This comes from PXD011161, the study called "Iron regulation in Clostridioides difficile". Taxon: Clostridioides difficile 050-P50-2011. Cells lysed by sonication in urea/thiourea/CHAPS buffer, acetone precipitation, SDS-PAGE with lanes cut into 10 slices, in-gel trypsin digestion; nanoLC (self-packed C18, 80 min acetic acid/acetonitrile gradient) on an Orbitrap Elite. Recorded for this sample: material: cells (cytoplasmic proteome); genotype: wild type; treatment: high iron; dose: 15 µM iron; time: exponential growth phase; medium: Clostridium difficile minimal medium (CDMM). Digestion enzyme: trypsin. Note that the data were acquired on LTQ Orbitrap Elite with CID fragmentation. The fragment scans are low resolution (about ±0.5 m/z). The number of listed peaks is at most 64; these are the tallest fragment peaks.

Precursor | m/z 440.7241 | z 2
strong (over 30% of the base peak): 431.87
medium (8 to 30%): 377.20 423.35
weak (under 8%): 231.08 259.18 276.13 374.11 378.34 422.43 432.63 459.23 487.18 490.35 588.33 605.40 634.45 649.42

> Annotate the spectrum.
y3 +TEK (377.20) | b3-NH3 (374.11) | b4-NH3 (487.18) | prec-H2O 2+ (431.87) | y3 iso1 (378.34)

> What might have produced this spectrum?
{"QFDLTEK": "firm"}

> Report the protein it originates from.
peptidylprolyl isomerase (KRQ00_000415, A0A9P4D7X8), residues 183 to 189 (shared; other genes: 4).

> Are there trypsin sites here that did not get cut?
There are none.